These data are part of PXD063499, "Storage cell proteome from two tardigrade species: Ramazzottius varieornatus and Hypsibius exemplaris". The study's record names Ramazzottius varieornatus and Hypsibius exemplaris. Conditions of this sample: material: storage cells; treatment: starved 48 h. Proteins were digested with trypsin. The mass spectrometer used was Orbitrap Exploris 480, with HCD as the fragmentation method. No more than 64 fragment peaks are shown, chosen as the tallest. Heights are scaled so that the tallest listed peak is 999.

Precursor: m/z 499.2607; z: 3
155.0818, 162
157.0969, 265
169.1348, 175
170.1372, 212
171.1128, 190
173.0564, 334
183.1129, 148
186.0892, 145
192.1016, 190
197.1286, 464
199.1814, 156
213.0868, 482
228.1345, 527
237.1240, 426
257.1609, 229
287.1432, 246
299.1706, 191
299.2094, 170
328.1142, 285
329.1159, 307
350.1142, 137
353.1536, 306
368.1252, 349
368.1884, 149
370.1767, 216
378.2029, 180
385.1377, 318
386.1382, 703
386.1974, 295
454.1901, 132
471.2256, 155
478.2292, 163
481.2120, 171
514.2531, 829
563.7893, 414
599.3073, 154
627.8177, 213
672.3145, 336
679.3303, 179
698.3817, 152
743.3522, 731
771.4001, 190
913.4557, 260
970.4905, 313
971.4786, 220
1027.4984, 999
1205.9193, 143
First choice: AAVGAVGGGIAGHEMAK, 0.99
Calculated monoisotopic mass: 1494.7613 Da
Mass error: -0.7 ppm
Share of listed intensity explained: 37%
Bonds covered: 9 of 16
Source protein: Glycine zipper domain-containing protein (RvY_13337-1, A0A1D1VW31)
Residues: 49-65
Protein's organism: Ramazzottius varieornatus
Neutral mass: 1494.760 Da
Order taken from the database: A1-V3, G9-I10, G12-H13, E14-K17
Ion assignments:
1027.4984 → y11
514.2531 → y11²⁺
743.3522 → y7
228.1345 → AVG internal
563.7893 → y12²⁺
672.3145 → y6
970.4905 → y10
913.4557 → y9
627.8177 → y14²⁺
299.1706 → b4
478.2292 → y4
599.3073 → y13²⁺